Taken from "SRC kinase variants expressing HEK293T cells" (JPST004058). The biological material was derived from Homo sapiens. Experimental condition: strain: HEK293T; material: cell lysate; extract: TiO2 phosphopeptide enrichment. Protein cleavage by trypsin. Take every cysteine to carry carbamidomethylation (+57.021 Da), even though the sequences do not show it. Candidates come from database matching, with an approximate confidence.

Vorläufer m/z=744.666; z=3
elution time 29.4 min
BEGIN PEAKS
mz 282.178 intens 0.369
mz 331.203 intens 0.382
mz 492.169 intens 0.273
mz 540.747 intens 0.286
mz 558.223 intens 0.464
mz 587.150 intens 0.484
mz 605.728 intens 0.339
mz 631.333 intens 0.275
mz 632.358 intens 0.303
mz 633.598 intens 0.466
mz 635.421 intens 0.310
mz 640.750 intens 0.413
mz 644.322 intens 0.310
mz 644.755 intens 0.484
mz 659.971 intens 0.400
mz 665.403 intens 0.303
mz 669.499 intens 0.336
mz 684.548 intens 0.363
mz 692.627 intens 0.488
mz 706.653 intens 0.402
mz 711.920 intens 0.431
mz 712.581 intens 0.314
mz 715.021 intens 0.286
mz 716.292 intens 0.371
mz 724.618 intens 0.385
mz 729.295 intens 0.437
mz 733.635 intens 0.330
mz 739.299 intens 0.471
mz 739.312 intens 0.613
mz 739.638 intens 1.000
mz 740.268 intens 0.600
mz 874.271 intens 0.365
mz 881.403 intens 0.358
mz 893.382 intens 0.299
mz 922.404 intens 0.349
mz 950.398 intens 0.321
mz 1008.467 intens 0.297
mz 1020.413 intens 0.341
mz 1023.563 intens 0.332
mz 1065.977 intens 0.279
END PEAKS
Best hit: TDVQRPQVVEY(+79.97)CVVCGDK - 0.60
Fragment matches: 950.40 = y15-NH3^2; 1008.47 = y16^2; 1023.56 = b9; 1065.98 = y17^2